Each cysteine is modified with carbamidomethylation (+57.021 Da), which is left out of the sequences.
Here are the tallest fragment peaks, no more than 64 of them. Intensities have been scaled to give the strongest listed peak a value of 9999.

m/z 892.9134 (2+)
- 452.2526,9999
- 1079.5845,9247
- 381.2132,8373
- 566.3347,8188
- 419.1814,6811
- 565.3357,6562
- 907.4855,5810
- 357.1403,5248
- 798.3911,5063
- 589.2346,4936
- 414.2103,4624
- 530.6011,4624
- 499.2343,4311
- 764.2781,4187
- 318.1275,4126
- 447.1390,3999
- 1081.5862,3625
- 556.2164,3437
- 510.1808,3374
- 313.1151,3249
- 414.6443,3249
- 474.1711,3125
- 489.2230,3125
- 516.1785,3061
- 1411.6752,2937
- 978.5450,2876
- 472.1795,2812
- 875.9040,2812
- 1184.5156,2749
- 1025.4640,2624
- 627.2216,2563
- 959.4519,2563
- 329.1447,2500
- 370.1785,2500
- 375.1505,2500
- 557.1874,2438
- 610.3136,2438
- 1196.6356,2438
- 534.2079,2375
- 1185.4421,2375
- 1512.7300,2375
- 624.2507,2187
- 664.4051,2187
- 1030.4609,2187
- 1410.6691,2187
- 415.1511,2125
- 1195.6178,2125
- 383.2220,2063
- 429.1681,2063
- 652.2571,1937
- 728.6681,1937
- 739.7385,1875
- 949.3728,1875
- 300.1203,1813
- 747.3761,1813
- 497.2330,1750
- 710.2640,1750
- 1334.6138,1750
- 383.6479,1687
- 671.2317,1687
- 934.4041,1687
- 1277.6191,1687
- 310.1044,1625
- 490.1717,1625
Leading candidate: [Carbamyl]-ETTDTDTADQVIASFK [0.90]
Calculated mass: 1783.8112 Da; Backbone bonds with an ion: 8 of 15; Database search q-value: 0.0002; Precursor neutral mass: 1783.812 Da
Peak labels: 300.1203 (int TTD-H2O) | 318.1275 (int TTD) | 357.1403 (b3-H2O) | 375.1505 (b3) | 381.2132 (y3) | 452.2526 (y4) | 490.1717 (b4) | 565.3357 (y5) | 664.4051 (y6) | 798.3911 (y15-NH3 2+) | 907.4855 (y8) | 1079.5845 (y10) | 1277.6191 (y12-H2O) | 1410.6691 (y13) | 1411.6752 (y13 isotope)

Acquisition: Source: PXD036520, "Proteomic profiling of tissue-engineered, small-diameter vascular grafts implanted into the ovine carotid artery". The sample under study is from Ovis aries. Protein cleavage by trypsin. Data were collected on timsTOF Pro.